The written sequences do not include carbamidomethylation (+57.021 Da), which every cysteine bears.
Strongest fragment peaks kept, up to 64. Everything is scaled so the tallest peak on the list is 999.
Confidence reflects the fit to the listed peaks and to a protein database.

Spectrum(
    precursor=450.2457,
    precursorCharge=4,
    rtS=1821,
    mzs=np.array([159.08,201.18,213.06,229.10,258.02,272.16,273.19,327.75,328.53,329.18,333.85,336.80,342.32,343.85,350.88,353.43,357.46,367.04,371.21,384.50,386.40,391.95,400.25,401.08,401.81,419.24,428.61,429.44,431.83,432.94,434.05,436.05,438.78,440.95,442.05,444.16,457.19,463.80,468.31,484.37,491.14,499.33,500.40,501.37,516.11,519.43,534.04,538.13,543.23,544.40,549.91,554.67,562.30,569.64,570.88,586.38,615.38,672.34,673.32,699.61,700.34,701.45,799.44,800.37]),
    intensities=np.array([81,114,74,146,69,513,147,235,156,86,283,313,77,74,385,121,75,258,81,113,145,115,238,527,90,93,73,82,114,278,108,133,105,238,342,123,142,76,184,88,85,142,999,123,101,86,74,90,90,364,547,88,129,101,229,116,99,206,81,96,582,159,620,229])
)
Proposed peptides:
1. WREVEVVVEQSGKPR | 99%
Formula: C79H128N24O24 | Calculated monoisotopic mass: 1796.9533 Da | Backbone bonds with an ion: 8 of 14 | Organism: Cutibacterium granulosum | Residues whose order the peaks leave open: W1-E5, P14-R15
Explained peaks:
| m/z | ion |
|---|---|
| 159.08 | imm. W |
| 272.16 | y2 |
| 336.80 | y6^2+ |
| 350.88 | b5^2+ |
| 400.25 | y3 |
| 401.08 | y7^2+ |
| 457.19 | y4 |
| 499.33 | b8^2+ |
| 500.40 | y9^2+ |
| 544.40 | y5 |
| 549.91 | y10^2+ |
| 672.34 | y6 |
| 673.32 | y6 13C |
| 700.34 | b5 |
| 701.45 | b5 13C |
| 799.44 | b6 |
| 800.37 | b6 13C |

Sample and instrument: Sampled organism(s): Cutibacterium granulosum DSM 20700. Enzyme: trypsin. Mass spectrometer Orbitrap Fusion Lumos, fragmentation CID. Expect fragment mass errors of up to 0.5 m/z.